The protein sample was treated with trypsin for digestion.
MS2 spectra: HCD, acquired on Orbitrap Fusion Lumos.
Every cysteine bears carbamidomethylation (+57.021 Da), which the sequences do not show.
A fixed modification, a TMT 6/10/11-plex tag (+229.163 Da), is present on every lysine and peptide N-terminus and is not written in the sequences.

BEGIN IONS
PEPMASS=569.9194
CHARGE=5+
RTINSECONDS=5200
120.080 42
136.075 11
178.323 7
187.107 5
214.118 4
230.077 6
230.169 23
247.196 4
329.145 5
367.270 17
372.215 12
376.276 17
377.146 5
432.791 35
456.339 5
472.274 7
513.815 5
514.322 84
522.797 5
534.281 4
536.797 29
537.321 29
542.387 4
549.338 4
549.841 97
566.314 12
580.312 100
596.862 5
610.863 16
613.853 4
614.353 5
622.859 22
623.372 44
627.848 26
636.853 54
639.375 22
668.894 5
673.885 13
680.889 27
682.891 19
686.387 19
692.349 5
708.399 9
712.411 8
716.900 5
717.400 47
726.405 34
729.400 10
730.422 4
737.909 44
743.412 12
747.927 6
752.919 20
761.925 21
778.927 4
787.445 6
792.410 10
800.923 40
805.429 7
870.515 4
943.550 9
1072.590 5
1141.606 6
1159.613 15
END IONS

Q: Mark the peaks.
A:
- y_1, 376.28
- y_2++, 367.27
- y_3++, 432.79
- y_4++, 514.32
- y_5++, 549.84
- y_6++, 623.37
- y_7++, 680.89
- y_8++, 737.91
- y_9++, 787.45
- b_4++, 372.22
- b_6, 943.55
- b_6++, 472.27
- b_7, 1072.59
- b_7++, 536.80
- b_8, 1159.61
- b_8++, 580.31
- b_9++, 636.85
- b_10++, 686.39
- b_12++, 800.92
- y_8-NH3++, 729.40
- y_9-NH3++, 778.93
- b_4-NH3, 726.41
- b_8-H2O, 1141.61
- b_9-H2O++, 627.85
- b_12-NH3++, 792.41
- precursor-H2O^5, 566.31
- int VN, 214.12
- int ND, 230.08
- int VND, 329.15
- int NDF, 377.15
- imm F, 120.08
- imm Y, 136.08
- tag ion, 230.17

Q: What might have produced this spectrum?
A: RLEDLSESIVNDFAYMKK (almost certain)

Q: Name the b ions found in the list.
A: b4, b6, b7, b8, b9, b10 and b12.

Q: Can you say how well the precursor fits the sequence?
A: Computed m/z 569.9206, giving -2.0 ppm error.